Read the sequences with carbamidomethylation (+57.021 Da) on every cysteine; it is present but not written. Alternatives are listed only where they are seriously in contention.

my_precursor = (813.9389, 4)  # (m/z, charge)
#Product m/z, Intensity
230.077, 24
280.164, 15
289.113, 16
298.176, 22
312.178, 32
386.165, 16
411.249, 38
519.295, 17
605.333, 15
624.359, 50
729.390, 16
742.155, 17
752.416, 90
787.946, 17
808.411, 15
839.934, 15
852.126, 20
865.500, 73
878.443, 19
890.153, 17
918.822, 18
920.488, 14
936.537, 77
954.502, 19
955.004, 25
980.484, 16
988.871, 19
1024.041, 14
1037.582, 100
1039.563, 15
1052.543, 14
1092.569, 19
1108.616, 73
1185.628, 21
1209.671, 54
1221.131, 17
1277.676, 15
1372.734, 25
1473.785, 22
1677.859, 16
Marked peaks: {"312.178": "y(2) +HR", "411.249": "y(3) +V", "624.359": "y(5) +NV", "752.416": "y(6) +Q", "865.500": "y(7) +I", "936.537": "y(8) +A", "1037.582": "y(9) +T", "519.295": "y(9)^2", "1108.616": "y(10) +A", "1209.671": "y(11) +T", "605.333": "y(11)^2", "1372.734": "y(12) +Y", "1473.785": "y(13) +T", "1677.859": "y(15) +GF", "1024.041": "y(18)^2 +QLQ", "1092.569": "y(19)^2 +H", "1185.628": "y(21)^2 +SV", "1221.131": "y(22)^2 +A", "1277.676": "y(23)^2 +L", "852.126": "y(23)^3", "918.822": "y(25)^3 +SL", "988.871": "y(27)^3 +PL", "289.113": "b(3) +SSN", "386.165": "b(4) +P", "280.164": "internal PLS-H2O", "298.176": "internal PLS"}
Top candidate: SSNPLSLLASVHQLQGFTYTATAIQNVVHR, fairly high, 90%
Mods: none
Molecular formula: C144H230N42O44
Monoisotopic mass: 3251.7051 Da
Explained intensity: 79%
Protein: Integrin alpha-X (ITGAX, P20702)
Position in protein: 209-238

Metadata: Origin (species): Homo sapiens. Conditions of this sample: material: extracellular vesicles from monocyte-derived macrophages. The protease here was trypsin. Spectra were acquired by HCD fragmentation.